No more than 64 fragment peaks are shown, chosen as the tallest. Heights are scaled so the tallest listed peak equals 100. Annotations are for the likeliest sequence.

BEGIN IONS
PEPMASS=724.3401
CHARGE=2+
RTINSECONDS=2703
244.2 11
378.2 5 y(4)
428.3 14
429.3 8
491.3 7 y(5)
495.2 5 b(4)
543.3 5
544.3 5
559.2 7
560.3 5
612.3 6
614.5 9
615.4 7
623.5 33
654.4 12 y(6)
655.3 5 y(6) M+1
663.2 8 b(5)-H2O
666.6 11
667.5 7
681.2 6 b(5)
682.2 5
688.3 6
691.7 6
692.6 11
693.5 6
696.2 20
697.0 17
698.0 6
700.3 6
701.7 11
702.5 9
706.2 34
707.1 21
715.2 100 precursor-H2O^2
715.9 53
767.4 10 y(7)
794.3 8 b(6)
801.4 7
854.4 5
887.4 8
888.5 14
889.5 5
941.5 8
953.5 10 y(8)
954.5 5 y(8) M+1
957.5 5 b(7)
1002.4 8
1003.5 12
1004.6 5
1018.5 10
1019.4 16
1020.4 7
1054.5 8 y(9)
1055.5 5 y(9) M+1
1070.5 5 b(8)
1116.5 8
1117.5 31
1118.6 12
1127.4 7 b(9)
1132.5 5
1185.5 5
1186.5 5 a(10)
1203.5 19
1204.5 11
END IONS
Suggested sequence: DDYTWLYIGSSK [99%]
Calculated mass: 1446.6667 Da
Error: -0.7 ppm
Cleavages seen: 7 of 11
Neutral mass: 1446.666 Da
Termini: one end was not made by the enzyme

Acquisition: The sample: run type: standard; material: synthetic tryptic peptide pool. Instrument used: Orbitrap Fusion ETD. Fragmentation used: CID. Expect fragment mass errors of up to 0.5 m/z. Sample: chemically synthesised peptides.